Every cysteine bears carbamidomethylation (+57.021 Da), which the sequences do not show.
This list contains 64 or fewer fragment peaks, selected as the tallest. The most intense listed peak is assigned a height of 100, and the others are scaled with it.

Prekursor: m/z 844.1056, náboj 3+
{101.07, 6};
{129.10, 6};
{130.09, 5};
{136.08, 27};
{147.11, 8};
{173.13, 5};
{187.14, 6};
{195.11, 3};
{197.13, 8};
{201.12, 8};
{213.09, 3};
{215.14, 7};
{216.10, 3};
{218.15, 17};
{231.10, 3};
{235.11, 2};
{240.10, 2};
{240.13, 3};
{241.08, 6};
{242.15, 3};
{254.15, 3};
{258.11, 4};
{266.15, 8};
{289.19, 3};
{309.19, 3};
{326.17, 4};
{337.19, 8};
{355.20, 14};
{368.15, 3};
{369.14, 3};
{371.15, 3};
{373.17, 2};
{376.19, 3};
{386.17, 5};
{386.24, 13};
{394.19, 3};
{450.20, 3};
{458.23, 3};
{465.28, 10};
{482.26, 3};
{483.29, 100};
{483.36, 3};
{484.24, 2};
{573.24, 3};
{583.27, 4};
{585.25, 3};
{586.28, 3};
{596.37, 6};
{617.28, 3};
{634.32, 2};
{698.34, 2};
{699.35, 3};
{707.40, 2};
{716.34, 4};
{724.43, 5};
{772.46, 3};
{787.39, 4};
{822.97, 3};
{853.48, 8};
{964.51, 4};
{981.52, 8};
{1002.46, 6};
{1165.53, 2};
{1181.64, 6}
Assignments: 101.07: imm(Q), 129.10: y1-H2O, 130.09: y1-NH3, 136.08: imm(Y), 147.11: y1, 187.14: a2, 195.11: internal PP, 197.13: b2-H2O, 201.12: y2-NH3, 213.09: internal TE-H2O, 215.14: b2, 216.10: internal SQ, 218.15: y2, 231.10: internal TE, 235.11: internal YA, 240.10: internal QE-H2O, 240.13: internal PAA, 242.15: y5^2+, 258.11: internal QE, 266.15: internal PPA, 289.19: y3, 326.17: b3-H2O, 337.19: internal PPAA, 368.15: internal QEQ-H2O, 373.17: internal SADV, 386.17: internal QEQ, 386.24: y4, 450.20: internal ASQY, 458.23: internal SLQE, 482.26: y9-H2O^2+, 483.29: y5, 484.24: b5-H2O, 596.37: y6, 617.28: b6, 698.34: b7-H2O, 707.40: y7-NH3, 716.34: b7, 724.43: y7, 787.39: b8, 853.48: y8, 964.51: y9-NH3, 981.52: y9, 1002.46: b10, 1165.53: b11, 1181.64: y11
Rank 1: ITESADVASQYAISLQEQLPPAAK
Estimated probability: 0.50
Next best: ITESADVASQYAISIQEQLPPAAK (0.50)
The sequence fits with Ile and with Leu.

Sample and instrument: This sample is of Salmo salar origin. Experimental condition: material: blood serum. Digestion: trypsin. How were the spectra acquired? On Q Exactive, using HCD.